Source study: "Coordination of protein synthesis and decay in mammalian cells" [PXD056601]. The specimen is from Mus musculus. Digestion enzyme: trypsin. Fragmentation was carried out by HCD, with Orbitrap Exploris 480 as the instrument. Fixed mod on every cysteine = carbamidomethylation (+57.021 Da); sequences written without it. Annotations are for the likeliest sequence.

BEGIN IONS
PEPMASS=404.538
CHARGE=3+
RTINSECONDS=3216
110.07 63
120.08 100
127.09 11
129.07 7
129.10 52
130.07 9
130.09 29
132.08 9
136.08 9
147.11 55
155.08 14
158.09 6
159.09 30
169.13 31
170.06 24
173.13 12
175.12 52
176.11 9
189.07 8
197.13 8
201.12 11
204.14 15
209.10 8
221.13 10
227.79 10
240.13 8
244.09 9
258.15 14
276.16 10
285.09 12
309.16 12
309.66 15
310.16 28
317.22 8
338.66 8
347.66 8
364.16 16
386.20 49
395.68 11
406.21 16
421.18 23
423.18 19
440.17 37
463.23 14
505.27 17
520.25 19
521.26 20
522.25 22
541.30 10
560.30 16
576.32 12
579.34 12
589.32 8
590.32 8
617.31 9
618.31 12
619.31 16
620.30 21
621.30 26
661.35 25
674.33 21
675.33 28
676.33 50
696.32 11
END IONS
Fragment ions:
imm. H 110.07
y_1-H2O 129.10
y_1-NH3 130.09
y_1 147.11
b_2 209.10
y_3 364.16
b_4 440.17
y_4 463.23
y_5 576.32
Candidate: HAACPVLVGCK
P(correct): 0.99
Mods: only the fixed ones | Bond coverage: 6 of 10 | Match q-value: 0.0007 | From protein: Prolyl 4-hydroxylase subunit alpha-2 (P4ha2, Q60716) | Protein's organism: Mus musculus | Precursor neutral mass: 1210.592 Da
Further peaks fit a co-eluting peptide: MGPVMDR/2 at m/z 403.19, with y_1 175.12, b_2 189.07, y_3 421.18, y_4 520.25, y_5 617.31, y_6 674.33